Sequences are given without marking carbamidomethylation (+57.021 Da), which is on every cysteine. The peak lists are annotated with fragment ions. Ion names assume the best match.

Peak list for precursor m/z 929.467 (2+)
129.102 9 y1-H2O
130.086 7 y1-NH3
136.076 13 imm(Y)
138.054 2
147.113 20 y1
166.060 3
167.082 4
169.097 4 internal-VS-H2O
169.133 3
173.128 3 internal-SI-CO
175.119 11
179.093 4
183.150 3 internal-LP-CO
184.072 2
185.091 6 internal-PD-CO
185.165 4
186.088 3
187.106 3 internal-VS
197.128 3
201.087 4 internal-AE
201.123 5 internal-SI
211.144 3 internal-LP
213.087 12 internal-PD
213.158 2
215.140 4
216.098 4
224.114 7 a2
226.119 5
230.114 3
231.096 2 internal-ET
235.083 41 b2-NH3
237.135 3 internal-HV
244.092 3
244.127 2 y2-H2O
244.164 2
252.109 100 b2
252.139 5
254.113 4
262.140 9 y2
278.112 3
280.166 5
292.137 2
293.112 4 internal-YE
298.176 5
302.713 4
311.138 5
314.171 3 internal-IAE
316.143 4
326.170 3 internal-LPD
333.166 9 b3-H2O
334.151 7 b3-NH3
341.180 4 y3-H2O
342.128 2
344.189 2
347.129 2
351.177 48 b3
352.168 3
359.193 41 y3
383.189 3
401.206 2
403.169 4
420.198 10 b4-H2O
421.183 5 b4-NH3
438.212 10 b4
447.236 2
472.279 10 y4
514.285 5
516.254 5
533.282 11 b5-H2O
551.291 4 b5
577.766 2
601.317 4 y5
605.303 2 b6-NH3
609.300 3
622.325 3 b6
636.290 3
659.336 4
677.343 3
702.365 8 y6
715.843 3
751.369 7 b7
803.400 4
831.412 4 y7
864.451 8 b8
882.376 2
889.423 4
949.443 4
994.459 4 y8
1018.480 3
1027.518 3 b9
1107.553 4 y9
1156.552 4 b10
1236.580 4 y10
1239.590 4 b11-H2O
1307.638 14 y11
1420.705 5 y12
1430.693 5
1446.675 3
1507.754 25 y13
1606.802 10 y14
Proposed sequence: NHVSIAELYETELPDK
Probability: 0.99
Elemental formula: C82H128N20O29
Monoisotopic mass: 1856.9156 Da
From protein: Alpha-soluble NSF attachment protein (snap-1, Q18921)
Measured neutral mass: 1856.919 Da

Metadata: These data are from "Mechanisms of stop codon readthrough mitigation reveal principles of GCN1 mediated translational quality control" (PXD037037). Species listed for the study: Caenorhabditis elegans and Homo sapiens. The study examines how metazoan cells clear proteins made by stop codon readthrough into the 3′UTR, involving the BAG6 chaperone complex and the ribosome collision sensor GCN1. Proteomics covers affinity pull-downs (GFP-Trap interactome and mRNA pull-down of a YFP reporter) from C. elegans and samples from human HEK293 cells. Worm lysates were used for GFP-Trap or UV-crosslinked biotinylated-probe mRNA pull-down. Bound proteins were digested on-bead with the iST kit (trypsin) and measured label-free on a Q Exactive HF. The peptides result from digestion with trypsin. The fragmentation method was HCD, and the measurements were made on Q Exactive HF.